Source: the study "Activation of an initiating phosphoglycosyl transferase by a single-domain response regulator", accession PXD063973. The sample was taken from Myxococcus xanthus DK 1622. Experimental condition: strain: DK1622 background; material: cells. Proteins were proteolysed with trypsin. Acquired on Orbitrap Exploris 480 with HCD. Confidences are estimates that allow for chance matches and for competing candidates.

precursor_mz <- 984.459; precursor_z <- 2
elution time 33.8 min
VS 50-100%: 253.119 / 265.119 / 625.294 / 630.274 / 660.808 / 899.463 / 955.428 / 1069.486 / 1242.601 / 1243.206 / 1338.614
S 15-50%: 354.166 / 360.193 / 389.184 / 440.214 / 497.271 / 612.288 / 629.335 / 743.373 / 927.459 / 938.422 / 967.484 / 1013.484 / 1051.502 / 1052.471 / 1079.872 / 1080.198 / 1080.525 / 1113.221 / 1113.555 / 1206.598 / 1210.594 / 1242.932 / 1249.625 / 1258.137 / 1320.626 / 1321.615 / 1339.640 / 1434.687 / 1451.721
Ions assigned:
m/z 253.119: y2 +YA
m/z 354.166: y3 +T
m/z 899.463: y8
m/z 1013.484: y9 +N
m/z 630.274: b6
m/z 955.428: b9 +PDI
m/z 1069.486: b10 +N
m/z 1338.614: b13 +PTA
m/z 1451.721: b14 +L
m/z 938.422: b9-NH3
m/z 1052.471: b10-NH3
m/z 1320.626: b13-H2O
m/z 1321.615: b13-NH3
m/z 1434.687: b14-NH3
m/z 440.214: int(PDIN)
Leading candidate: ALDENSPDINPTALYTYA
ID confidence: 0.85
Alternative assignments: other 0.15
Elemental formula: C87H130N20O32
Matched intensity: 41%
Backbone bonds with an ion: 7 of 17
Source protein: Myo-inositol-1-phosphate synthase (MXAN_0452, Q1DF51)
Protein positions: 190-207
Organism: Myxococcus xanthus
Neutral mass: 1966.903 Da
Termini: one end was not made by the enzyme